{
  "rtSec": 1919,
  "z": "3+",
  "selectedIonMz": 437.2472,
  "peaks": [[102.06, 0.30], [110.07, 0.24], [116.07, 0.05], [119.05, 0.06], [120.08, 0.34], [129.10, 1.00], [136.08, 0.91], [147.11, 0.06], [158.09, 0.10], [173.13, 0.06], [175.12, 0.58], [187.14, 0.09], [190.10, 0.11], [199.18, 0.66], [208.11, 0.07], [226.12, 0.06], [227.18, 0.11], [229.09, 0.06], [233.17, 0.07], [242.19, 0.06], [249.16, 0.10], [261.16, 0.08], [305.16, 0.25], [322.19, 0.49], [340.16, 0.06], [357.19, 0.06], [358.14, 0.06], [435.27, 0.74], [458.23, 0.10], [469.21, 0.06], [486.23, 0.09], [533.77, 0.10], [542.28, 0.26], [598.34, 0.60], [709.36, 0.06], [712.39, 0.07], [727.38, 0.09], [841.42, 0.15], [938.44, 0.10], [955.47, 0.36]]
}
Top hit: LIKNNEYIFR
Conf.: 0.99
Molecular formula: C61H96N16O16
Share of listed intensity explained: 76%
Backbone bonds with an ion: 8 of 9
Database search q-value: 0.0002
Precursor neutral mass: 1308.720 Da
Order not shown by the fragments: none
Annotated peaks: y1 at 175.12, y2 at 322.19, y3 at 435.27, y4 at 598.34, y5 at 727.38, y6 at 841.42, y7 at 955.47, y8²⁺ at 542.28, b2 at 227.18, b6 at 712.39, y1-NH3 at 158.09, y2-NH3 at 305.16, y5-H2O at 709.36, y7-NH3 at 938.44, y8-NH3²⁺ at 533.77, a2 at 199.18, internal-NN at 229.09, internal-IF-CO at 233.17, internal-IK at 242.19, internal-IF at 261.16, internal-KNN at 357.19, internal-NNE at 358.14, internal-KNNE at 486.23, imm(E) at 102.06, imm(F) at 120.08, imm(Y) at 136.08

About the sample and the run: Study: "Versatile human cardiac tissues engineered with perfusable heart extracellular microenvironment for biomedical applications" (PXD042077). The material is from Sus scrofa domesticus. Sample conditions: material: decellularized heart extracellular matrix hydrogel. Proteolysis: trypsin. Note that the data were acquired on Q Exactive HF with HCD fragmentation.